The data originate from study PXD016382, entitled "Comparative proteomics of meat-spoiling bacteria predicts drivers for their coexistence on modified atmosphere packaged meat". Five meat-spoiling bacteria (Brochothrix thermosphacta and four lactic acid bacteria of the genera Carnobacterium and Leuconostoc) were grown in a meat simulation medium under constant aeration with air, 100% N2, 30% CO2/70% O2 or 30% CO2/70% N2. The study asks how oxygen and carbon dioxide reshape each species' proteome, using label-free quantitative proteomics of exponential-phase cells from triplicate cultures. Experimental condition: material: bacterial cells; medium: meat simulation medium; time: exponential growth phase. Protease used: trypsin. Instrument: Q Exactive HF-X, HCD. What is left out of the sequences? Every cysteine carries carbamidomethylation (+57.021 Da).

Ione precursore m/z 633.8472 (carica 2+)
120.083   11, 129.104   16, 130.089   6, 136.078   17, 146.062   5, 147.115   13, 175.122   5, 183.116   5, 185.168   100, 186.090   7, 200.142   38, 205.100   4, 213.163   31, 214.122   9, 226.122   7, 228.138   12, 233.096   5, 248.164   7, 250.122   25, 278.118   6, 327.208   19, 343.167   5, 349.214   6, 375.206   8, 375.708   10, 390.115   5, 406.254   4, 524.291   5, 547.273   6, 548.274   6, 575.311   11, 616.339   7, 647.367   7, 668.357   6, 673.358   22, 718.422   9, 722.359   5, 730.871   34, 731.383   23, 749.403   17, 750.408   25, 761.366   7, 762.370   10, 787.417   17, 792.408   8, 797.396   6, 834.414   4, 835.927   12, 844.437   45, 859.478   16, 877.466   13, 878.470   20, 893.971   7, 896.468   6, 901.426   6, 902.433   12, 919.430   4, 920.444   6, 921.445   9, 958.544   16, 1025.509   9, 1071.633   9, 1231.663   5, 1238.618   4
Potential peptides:
#1 FGGSSLASATQLK 90%
Modified residues: none | Molecular formula: C55H91N15O19 | Monoisotopic mass: 1265.6616 Da | Precursor error: +14.4 ppm | Matched intensity: 6% | Backbone bonds with an ion: 4 of 12 | Neutral mass: 1265.680 Da
Peak labels: 147.115 y(1), 120.083 imm(F), 718.422 y(7), 647.367 y(6), 130.089 y(1)-NH3, 205.100 b(2)